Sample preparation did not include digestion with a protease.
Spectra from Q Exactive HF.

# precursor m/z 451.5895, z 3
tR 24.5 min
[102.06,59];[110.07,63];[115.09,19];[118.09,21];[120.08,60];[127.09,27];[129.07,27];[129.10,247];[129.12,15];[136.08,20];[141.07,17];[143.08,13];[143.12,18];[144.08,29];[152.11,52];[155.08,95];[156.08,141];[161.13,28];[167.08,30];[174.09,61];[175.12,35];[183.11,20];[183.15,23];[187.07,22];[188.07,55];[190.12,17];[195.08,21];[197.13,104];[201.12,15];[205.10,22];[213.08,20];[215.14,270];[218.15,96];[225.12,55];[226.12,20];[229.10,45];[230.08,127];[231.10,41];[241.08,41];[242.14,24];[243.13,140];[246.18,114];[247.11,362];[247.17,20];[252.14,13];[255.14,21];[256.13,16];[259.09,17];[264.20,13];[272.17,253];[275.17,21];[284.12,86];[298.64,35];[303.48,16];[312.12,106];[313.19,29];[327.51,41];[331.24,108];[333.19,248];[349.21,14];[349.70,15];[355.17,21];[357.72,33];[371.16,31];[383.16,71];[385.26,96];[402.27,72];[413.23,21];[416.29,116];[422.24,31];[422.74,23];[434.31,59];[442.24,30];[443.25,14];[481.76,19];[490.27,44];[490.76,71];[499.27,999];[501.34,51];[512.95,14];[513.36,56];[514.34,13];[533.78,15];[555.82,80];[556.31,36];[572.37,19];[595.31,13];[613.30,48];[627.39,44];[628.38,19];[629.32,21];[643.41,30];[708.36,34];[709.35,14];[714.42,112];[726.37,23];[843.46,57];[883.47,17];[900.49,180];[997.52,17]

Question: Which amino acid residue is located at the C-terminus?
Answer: Arginine (R).

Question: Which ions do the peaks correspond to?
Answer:
  175.12 y1
  272.17 y2
  385.26 y3
  513.36 y4
  627.39 y5
  714.42 y6
  357.72 y6++
  843.46 y7
  422.24 y7++
  900.49 y8
  499.27 y9++
  333.19 y9+++
  555.82 y10++
  243.13 b2
  726.37 b7
  255.14 y2-NH3
  349.21 y6-NH3++
  413.23 y7-H2O++
  883.47 y8-NH3
  442.24 y8-NH3++
  490.27 y9-H2O++
  490.76 y9-NH3++
  225.12 b2-H2O
  708.36 b7-H2O
  102.06 a1
  215.14 a2
  127.09 PG-CO internal
  155.08 PG internal
  187.07 GE internal
  284.12 PGE internal
  371.16 PGES internal

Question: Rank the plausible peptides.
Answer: ELLPGESNKIPR, very strong